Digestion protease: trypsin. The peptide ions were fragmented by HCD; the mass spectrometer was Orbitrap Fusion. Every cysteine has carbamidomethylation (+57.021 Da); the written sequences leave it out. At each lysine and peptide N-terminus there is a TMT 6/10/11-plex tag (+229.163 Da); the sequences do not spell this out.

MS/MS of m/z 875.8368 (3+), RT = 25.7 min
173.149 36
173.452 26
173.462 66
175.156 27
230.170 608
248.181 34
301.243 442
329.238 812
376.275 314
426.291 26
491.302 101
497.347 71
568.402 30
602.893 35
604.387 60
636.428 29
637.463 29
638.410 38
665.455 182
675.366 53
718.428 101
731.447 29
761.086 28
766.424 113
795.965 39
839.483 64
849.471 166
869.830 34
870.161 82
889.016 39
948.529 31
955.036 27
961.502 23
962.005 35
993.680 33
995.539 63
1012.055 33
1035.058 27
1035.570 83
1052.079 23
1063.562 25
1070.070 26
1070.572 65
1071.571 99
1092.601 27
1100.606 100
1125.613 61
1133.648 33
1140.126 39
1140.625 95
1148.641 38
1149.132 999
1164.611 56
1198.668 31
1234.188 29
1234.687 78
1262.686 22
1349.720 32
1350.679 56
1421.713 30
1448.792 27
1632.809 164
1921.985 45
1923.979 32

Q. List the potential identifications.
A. VPPIKPNAGEESVMNLDK, probability 0.99

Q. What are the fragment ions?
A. [(1149.13, "y17++"), (329.24, "b1+"), (230.17, "intact tag"), (301.24, "a1+"), (376.28, "y1+"), (665.46, "internal PPIK"), (849.47, "y5+"), (1632.81, "y13+"), (766.42, "y17+++"), (491.30, "y2+"), (718.43, "y4+"), (1100.61, "y16++"), (1140.63, "y17-NH3++"), (1035.57, "y7+"), (870.16, "precursor-NH3+++"), (497.35, "b5++"), (839.48, "b12++"), (995.54, "y14++"), (1125.61, "b17++"), (604.39, "y3+"), (1164.61, "y8+"), (1350.68, "y10+"), (889.02, "b13++"), (795.97, "b11++"), (1140.13, "y17-H2O++"), (638.41, "b8++"), (602.89, "b7++"), (869.83, "precursor-H2O+++"), (993.68, "b5+"), (948.53, "y6+"), (568.40, "internal PIK"), (1421.71, "y11+"), (731.45, "b10++"), (636.43, "b4+"), (426.29, "b2+"), (1052.08, "y15++")]